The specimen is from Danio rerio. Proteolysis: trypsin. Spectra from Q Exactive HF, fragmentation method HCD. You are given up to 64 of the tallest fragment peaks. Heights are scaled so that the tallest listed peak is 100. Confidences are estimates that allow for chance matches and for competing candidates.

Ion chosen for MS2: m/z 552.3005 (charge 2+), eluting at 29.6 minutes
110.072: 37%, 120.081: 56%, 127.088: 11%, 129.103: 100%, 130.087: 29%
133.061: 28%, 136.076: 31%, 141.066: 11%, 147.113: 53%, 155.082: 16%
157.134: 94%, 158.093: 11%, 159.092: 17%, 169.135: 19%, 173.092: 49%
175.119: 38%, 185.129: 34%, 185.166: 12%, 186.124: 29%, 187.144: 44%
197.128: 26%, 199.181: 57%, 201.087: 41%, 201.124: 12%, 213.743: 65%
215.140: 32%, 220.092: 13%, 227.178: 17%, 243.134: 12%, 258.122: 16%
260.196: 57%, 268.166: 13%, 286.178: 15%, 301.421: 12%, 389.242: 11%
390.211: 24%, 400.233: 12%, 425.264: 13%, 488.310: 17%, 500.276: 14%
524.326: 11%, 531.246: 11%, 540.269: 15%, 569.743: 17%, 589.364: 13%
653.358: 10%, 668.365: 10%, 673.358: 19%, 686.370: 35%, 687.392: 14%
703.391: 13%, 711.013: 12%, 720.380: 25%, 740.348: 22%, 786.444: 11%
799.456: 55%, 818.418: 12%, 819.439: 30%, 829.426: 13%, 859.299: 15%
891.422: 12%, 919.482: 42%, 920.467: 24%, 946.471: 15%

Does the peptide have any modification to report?
No, there is none to report.

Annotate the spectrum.
147.113: y1 | 389.242: y3 | 589.364: y5 | 703.391: y6 | 818.418: y7 | 919.482: y8 | 185.129: b2 | 286.178: b3 | 129.103: y1-H2O | 130.087: y1-NH3 | 686.370: y6-NH3 | 268.166: b3-H2O | 157.134: a2

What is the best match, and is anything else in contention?
ALTDNSLIEK - confident, 98%

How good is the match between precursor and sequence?
Theoretical m/z 552.3008; mass error -0.5 ppm.